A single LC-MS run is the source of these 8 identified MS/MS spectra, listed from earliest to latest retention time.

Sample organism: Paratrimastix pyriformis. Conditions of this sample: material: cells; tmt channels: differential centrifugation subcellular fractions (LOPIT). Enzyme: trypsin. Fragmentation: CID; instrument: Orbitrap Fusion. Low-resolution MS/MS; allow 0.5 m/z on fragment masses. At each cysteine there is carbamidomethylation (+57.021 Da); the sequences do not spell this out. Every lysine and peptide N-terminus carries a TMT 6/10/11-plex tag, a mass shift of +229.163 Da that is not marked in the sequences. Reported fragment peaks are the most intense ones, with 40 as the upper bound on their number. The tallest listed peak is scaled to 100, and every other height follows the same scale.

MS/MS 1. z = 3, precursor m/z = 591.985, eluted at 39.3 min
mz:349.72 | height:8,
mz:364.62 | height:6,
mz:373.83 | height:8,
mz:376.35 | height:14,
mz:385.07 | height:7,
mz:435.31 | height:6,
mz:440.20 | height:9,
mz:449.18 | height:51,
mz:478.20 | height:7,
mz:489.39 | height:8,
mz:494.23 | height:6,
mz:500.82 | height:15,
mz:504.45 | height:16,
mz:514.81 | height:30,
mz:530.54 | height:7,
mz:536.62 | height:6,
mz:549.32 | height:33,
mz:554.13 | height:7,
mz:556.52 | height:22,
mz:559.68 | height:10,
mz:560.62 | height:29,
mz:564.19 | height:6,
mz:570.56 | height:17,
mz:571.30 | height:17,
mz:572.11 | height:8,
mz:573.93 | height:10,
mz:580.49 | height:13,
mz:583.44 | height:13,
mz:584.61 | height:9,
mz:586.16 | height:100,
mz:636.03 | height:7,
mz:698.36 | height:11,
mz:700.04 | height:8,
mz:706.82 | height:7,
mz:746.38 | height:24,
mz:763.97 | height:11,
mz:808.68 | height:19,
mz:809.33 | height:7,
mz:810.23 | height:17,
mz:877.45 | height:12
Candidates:
#1 HHGHAQMCPLK, 99%
Monoisotopic mass: 1772.9332 Da
Matched intensity: 34%
Annotated peaks: 449.18 [b(6)++], 514.81 [b(7)++], 746.38 [y(4)], 504.45 [b(2)], 376.35 [y(1)], 877.45 [y(5)], 698.36 [b(4)], 440.20 [b(6)-H2O++], 373.83 [y(4)++], 700.04 [b(10)++], 349.72 [b(4)++], 489.39 [y(2)], 385.07 [b(5)++], 636.03 [y(9)++]

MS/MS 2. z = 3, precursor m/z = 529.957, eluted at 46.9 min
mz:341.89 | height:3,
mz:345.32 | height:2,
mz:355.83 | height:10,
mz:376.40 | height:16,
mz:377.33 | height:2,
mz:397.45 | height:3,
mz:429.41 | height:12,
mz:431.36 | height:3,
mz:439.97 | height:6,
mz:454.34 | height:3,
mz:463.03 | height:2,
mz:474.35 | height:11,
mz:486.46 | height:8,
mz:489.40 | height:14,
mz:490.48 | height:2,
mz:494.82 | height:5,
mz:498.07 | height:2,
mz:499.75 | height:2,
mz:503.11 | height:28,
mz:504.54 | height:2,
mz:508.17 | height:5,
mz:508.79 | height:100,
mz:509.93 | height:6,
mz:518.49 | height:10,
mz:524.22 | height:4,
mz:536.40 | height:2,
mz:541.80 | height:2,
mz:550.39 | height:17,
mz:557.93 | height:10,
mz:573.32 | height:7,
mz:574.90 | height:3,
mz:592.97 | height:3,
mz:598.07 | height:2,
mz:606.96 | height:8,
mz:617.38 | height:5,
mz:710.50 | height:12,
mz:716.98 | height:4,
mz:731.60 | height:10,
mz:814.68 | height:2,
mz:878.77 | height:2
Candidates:
#1 DEVHM(ox)NQIK, 99%
Monoisotopic mass: 1586.8492 Da
Matched intensity: 44%
Annotated peaks: 550.39 [b(7)++], 376.40 [y(1)], 489.40 [y(2)], 429.41 [b(5)++], 710.50 [b(4)], 474.35 [b(2)], 355.83 [b(4)++], 731.60 [y(4)], 557.93 [y(7)++], 486.46 [b(6)++], 606.96 [b(8)++], 573.32 [b(3)], 439.97 [y(5)++], 617.38 [y(3)], 490.48 [y(2) iso1], 345.32 [b(1)], 377.33 [y(1) iso1]

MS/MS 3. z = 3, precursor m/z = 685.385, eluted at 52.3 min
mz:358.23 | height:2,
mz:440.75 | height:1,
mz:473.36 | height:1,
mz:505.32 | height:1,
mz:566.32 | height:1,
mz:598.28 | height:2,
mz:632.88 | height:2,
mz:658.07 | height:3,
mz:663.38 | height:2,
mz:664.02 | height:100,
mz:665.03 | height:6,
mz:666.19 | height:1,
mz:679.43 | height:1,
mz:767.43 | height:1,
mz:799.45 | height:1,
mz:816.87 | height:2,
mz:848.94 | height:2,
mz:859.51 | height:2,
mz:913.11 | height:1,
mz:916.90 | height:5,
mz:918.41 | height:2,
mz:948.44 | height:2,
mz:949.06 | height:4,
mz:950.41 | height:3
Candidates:
#1 QVTTAEGEEM(ox)KK, 90%
Monoisotopic mass: 2053.1334 Da
Matched intensity: 4%
Annotated peaks: 598.28 [y(6)++], 848.94 [y(11)++], 859.51 [b(6)]

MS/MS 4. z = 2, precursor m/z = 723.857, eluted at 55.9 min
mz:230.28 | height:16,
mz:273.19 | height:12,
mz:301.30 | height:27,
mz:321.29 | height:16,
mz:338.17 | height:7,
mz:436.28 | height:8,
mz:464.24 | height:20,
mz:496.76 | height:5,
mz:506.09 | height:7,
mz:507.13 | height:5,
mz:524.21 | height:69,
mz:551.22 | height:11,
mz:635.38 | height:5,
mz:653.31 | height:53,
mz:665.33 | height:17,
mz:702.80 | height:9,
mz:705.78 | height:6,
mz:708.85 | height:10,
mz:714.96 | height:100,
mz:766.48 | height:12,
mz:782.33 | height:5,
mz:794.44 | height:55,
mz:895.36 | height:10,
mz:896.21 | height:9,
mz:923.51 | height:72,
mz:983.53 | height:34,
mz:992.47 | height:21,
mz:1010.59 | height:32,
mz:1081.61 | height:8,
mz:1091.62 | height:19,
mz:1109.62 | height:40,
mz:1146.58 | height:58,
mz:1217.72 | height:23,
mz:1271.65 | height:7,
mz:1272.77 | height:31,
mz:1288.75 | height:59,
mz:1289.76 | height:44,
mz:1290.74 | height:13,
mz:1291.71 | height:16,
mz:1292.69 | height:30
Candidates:
#1 AYSNEESVYR, 99%
Monoisotopic mass: 1445.6990 Da
Matched intensity: 73%
Annotated peaks: 714.96 [prec-H2O++], 923.51 [b(6)], 524.21 [y(4)], 1146.58 [y(9)], 794.44 [b(5)], 653.31 [y(5)], 1109.62 [b(8)], 983.53 [y(8)], 1010.59 [b(7)], 1272.77 [b(9)], 301.30 [b(1)], 992.47 [b(7)-H2O], 464.24 [b(2)], 1091.62 [b(8)-H2O], 665.33 [b(4)], 321.29 [y(2)-NH3], 273.19 [a(1)], 766.48 [a(5)], 551.22 [b(3)], 436.28 [a(2)], 1081.61 [a(8)], 338.17 [y(2)], 782.33 [y(6)], 635.38 [y(5)-H2O]

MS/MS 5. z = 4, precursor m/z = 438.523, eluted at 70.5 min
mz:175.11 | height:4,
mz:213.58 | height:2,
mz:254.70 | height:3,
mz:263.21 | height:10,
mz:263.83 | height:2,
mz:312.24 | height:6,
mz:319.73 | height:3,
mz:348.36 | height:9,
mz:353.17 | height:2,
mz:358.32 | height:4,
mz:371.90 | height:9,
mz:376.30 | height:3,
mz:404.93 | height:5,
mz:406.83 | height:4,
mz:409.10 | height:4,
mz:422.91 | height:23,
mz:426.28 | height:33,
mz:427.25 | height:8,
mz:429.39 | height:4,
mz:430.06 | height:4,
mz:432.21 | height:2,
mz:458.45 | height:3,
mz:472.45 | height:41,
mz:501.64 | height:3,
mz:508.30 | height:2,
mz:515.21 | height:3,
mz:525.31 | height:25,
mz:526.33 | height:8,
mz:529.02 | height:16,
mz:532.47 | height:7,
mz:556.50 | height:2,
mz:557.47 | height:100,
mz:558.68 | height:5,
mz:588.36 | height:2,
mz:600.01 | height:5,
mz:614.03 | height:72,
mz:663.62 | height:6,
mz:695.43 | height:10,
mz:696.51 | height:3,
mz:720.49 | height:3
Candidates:
#1 KQEVLGIVNHR, 99%
Monoisotopic mass: 1750.0619 Da
Matched intensity: 85%
Annotated peaks: 557.47 [b(6)++], 614.03 [b(7)++], 472.45 [b(4)++], 426.28 [y(3)], 525.31 [y(4)], 422.91 [b(3)++], 529.02 [b(5)++], 263.21 [y(4)++], 695.43 [y(6)], 348.36 [y(6)++], 427.25 [y(3) iso1], 526.33 [y(4) iso1], 663.62 [b(8)++], 312.24 [y(2)], 404.93 [y(7)++], 175.11 [y(1)], 358.32 [b(2)++], 720.49 [b(9)++], 696.51 [y(6) iso1], 319.73 [y(5)++], 508.30 [y(4)-NH3]

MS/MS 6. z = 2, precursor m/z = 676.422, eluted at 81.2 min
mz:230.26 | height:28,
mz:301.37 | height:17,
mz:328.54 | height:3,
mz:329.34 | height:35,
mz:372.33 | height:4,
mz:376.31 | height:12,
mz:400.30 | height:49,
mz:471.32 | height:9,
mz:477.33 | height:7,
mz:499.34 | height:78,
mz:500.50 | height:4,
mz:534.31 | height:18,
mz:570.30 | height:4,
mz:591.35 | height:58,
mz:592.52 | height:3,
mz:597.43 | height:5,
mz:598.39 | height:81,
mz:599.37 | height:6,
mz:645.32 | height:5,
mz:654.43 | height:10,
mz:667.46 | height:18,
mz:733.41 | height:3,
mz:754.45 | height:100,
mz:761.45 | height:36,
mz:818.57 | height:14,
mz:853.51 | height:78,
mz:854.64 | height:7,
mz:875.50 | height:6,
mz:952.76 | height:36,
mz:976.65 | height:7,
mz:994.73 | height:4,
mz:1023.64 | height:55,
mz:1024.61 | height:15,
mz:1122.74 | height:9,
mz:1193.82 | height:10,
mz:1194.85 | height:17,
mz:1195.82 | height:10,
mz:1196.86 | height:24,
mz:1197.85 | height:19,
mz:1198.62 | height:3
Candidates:
#1 VAVVYGGTK, 99%
Monoisotopic mass: 1350.8277 Da
Matched intensity: 83%
Annotated peaks: 754.45 [y(5)], 598.39 [b(4)], 853.51 [y(6)], 499.34 [b(3)], 591.35 [y(4)], 1023.64 [y(8)], 400.30 [b(2)], 952.76 [y(7)], 761.45 [b(5)], 329.34 [b(1)], 534.31 [y(3)], 667.46 [prec-H2O++], 301.37 [a(1)], 1024.61 [y(8) iso1], 818.57 [b(6)], 376.31 [y(1)], 471.32 [a(3)], 477.33 [y(2)], 976.65 [b(8)], 854.64 [y(6) iso1], 875.50 [b(7)], 599.37 [b(4) iso1], 372.33 [a(2)], 500.50 [b(3) iso1], 592.52 [y(4) iso1], 733.41 [a(5)]

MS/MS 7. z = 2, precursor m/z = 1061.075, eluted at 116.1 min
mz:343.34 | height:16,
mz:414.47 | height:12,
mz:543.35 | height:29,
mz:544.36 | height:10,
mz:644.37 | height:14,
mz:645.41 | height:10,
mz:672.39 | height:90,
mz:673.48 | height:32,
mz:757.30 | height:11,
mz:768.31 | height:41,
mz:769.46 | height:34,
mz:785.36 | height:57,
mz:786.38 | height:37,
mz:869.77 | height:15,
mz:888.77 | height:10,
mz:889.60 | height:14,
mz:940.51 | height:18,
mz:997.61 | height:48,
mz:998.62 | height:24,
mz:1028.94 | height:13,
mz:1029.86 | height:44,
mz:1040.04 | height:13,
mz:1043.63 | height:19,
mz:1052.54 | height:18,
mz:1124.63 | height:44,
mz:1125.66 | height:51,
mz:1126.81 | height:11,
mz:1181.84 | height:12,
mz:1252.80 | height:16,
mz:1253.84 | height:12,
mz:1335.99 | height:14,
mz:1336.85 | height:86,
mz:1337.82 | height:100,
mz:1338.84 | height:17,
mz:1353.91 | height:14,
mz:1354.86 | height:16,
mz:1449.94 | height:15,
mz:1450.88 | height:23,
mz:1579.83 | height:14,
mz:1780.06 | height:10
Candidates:
#1 LAEEIPDALATPPSNPTR, 99%
Monoisotopic mass: 2120.1316 Da
Matched intensity: 63%
Annotated peaks: 672.39 [b(4)], 1336.85 [y(13)], 785.36 [b(5)], 997.61 [b(7)], 1124.63 [y(11)], 768.31 [y(7)], 786.38 [b(5) iso1], 673.48 [b(4) iso1], 543.35 [b(3)], 998.62 [b(7) iso1], 1450.88 [b(12)], 940.51 [y(9)], 343.34 [b(1)], 1252.80 [b(10)], 1449.94 [y(14)], 869.77 [y(8)], 1353.91 [b(11)], 644.37 [a(4)], 1335.99 [b(11)-H2O], 414.47 [b(2)], 1253.84 [b(10) iso1], 1181.84 [b(9)], 544.36 [b(3) iso1]

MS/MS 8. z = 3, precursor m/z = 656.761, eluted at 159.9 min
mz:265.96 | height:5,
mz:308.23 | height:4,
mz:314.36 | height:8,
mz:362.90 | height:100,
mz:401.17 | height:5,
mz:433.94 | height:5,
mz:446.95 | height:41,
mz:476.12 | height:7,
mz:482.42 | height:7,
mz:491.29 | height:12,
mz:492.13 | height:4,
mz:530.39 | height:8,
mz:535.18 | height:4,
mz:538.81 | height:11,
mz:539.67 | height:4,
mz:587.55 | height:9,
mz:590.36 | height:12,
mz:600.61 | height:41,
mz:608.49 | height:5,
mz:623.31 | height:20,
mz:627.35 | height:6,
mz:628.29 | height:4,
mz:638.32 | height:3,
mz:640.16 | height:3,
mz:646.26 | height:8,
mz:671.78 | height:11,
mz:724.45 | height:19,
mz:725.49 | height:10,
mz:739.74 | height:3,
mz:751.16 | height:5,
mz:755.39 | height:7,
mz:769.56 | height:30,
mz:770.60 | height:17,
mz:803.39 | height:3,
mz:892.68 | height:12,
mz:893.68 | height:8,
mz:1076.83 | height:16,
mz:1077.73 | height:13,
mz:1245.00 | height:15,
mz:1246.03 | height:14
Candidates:
#1 LLSLLPPLPAPPPGK, 90%
Monoisotopic mass: 1967.2589 Da
Matched intensity: 82%
Annotated peaks: 362.90 [y(5)++], 446.95 [y(7)++], 600.61 [y(10)++], 769.56 [b(5)], 623.31 [b(10)++], 724.45 [y(5)], 770.60 [b(5) iso1], 1076.83 [b(8)], 1245.00 [b(10)], 1246.03 [b(10) iso1], 1077.73 [b(8) iso1], 892.68 [y(7)], 538.81 [b(8)++], 671.78 [b(11)++], 725.49 [y(5) iso1], 587.55 [b(9)++], 314.36 [y(4)++], 530.39 [y(3)], 893.68 [y(7) iso1], 482.42 [b(7)++], 627.35 [y(4)], 265.96 [y(3)++], 628.29 [y(4) iso1]